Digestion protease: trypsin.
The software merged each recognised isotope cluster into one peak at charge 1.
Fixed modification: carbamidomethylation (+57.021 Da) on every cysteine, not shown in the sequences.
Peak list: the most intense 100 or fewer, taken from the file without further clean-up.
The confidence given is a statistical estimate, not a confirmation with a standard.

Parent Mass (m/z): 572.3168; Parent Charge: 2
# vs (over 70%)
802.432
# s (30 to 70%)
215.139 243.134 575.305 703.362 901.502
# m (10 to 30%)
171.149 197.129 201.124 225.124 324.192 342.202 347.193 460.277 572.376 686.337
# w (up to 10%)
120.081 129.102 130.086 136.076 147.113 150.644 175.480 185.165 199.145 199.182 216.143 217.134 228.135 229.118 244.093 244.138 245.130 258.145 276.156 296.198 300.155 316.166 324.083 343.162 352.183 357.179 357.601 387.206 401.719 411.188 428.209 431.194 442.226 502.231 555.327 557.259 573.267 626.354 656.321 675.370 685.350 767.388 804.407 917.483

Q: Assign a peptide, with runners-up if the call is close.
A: {"ELVVQDIAEK": "99%"}

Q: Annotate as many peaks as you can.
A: 129.10 = y1-H2O+, 130.09 = y1-NH3+, 147.11 = y1+, 171.15 = VV-CO internal, 199.15 = VV internal, 201.12 = DI-CO internal, 215.14 = a2+, 216.14 = a2+ isotope, 225.12 = b2-H2O+, 228.14 = VQ internal, 229.12 = DI internal, 243.13 = b2+, 244.09 = QD internal, 244.14 = b2+ isotope, 258.15 = y2-H2O+, 276.16 = y2+, 300.16 = DIA internal, 324.19 = b3-H2O+, 342.20 = b3+, 343.16 = VQD internal, 347.19 = y3+, 352.18 = y6++, 357.18 = QDI internal, 401.72 = y7++, 442.23 = VVQD internal, 460.28 = y4+, 575.31 = y5+, 685.35 = y6-H2O+, 686.34 = y6-NH3+, 703.36 = y6+, 802.43 = y7+, 901.50 = y8+

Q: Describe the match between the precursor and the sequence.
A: Computed m/z 572.3164, giving +0.6 ppm error.

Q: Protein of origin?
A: polynucleotide adenylyltransferase (LOC118277320, A0A9R0DFX8, Spodoptera frugiperda), residues 194 to 203 (other genes whose proteins hold it: 2).

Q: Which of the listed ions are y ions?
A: y1, y2, y3, y4, y5, y6, y7 and y8.

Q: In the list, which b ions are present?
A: b2 and b3.